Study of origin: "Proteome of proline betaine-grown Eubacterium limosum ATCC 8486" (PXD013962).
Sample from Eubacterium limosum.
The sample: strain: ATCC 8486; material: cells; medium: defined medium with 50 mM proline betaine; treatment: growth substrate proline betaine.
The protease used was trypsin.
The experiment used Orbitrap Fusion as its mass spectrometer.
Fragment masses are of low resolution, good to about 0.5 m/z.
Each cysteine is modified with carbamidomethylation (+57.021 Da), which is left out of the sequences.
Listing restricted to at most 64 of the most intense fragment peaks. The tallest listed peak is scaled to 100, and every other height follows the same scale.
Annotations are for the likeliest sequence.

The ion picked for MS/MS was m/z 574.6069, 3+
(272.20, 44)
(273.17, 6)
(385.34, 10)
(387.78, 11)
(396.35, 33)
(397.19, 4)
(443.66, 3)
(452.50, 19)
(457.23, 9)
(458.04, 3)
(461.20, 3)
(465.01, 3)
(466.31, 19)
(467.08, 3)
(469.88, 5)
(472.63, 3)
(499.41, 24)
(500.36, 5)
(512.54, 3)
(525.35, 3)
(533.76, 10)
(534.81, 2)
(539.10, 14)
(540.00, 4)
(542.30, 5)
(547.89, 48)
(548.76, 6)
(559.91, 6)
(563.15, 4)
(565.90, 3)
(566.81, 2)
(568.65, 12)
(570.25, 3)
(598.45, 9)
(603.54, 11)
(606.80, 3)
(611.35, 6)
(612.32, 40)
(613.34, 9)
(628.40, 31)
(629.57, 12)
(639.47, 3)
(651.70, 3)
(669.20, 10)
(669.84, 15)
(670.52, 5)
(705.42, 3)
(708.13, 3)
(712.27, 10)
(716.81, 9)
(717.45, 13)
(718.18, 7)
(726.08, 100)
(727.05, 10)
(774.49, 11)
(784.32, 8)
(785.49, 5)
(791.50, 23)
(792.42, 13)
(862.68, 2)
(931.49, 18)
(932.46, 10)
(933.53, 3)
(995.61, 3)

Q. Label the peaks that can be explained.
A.
y2 272.20
y3 385.34
y4 499.41
y5 628.40
y6 791.50
y6^2 396.35
y7^2 469.88
y8 995.61
b9 784.32
b10 931.49
b10^2 466.31
b11^2 547.89
b12^2 612.32
b14^2 726.08
y5-NH3 611.35
b10-H2O^2 457.23
b12-H2O^2 603.54
b15^2 or y6-NH3 774.49
prec-H2O^3 568.65
y4+i 500.36
y5+i 629.57
b9+i 785.49
y6+i 792.42
b10+i 932.46

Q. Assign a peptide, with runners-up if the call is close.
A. GMSHVTGGGFYENIPR, confident